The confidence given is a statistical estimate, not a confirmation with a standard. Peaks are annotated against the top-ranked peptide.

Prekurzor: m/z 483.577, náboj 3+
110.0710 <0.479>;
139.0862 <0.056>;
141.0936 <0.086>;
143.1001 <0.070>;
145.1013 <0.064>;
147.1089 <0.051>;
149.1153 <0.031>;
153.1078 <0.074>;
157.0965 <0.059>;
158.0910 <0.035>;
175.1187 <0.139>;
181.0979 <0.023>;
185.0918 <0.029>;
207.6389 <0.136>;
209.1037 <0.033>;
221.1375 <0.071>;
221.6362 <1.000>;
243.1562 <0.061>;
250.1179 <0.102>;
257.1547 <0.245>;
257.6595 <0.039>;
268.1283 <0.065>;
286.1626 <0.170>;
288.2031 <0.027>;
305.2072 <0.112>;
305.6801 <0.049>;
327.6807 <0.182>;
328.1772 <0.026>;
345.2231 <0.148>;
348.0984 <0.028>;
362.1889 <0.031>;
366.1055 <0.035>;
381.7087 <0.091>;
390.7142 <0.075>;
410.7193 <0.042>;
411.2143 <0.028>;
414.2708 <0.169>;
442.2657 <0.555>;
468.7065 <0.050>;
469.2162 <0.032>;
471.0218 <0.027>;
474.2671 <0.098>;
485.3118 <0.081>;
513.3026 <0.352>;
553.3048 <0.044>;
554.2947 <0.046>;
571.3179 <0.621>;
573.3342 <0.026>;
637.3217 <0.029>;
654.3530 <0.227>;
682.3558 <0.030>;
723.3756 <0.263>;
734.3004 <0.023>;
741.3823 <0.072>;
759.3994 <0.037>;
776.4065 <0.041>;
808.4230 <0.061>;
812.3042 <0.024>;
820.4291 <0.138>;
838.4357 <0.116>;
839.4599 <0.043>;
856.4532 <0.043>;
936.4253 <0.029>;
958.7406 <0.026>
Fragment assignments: 175.1187 y1, 288.2031 y2, 345.2231 y3, 474.2671 y4, 571.3179 y5, 286.1626 y5^2, 936.4253 y8, 468.7065 y8^2, 442.2657 b1, 221.6362 b1^2, 513.3026 b2, 257.1547 b2^2, 305.6801 b3^2, 158.0910 y1-NH3, 553.3048 y5-H2O, 554.2947 y5-NH3, 654.3530 y6-H3PO4, 734.3004 y6-H2O, 327.6807 y6-H3PO4^2, 741.3823 y7-H3PO4, 838.4357 y8-H3PO4, 390.7142 b5-H3PO4^2, 414.2708 a1, 485.3118 a2, 157.0965 internal PS-CO, 185.0918 internal PS, 348.0984 internal PST(ph)-H2O, 366.1055 internal PST(ph), 110.0710 immonium H, 305.2072 cleaved tag, 257.6595 b2^2 13C, 328.1772 y6-H3PO4^2 13C, 469.2162 y8^2 13C
Candidate: (itraq8)-HAPST(ph)PEGLR
Assignment confidence: very high
Modifications: an iTRAQ 8-plex tag on the N-terminus and phosphorylation on T5
Theoretical neutral mass: 1447.7127 Da
Intensity explained: 74%
Cleavages seen: 8 of 9
Precursor neutral mass: 1447.709 Da

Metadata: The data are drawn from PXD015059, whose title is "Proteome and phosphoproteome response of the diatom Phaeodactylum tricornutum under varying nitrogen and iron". Sample organism: Phaeodactylum tricornutum. Conditions of this sample: material: cells; fraction: fraction 2. The instrument was LTQ Orbitrap Velos.